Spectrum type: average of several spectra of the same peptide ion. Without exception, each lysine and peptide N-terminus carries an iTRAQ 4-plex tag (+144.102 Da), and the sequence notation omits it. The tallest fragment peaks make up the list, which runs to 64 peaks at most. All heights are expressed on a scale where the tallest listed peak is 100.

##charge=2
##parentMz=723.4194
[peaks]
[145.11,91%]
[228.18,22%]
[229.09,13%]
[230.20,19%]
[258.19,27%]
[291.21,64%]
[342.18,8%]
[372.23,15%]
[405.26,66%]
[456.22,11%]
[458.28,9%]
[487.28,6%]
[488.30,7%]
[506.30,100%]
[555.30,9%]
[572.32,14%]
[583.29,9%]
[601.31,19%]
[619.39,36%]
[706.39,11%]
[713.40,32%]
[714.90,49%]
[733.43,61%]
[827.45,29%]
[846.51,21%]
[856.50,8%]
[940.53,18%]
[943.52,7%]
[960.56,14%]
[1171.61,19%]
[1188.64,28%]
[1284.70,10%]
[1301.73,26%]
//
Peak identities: intact tag = 145.11 | internal-NN = 229.09 | a1 = 230.20 | b1 = 258.19 | y1 = 291.21 | internal-NNI = 342.18 | b2 = 372.23 | y2 = 405.26 | internal-NNNI = 456.22 | a3 = 458.28 | y3-H2O = 488.30 | y3 = 506.30 | b4-NH3 = 583.29 | y4 = 619.39 | b5 = 713.40 | p-NH3²⁺ = 714.90 | y5 = 733.43 | b6 = 827.45 | y6 = 846.51 | b7 = 940.53 | y7 = 960.56 | y9-NH3 = 1171.61 | y9 = 1188.64
Possible sequences:
1) INNNINITNK 99%
Calculated mass: 1444.8242 Da | Explained intensity: 85% | Cleavages seen: 9 of 9

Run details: Source organism: Plasmodium falciparum. Fragmentation technique: HCD.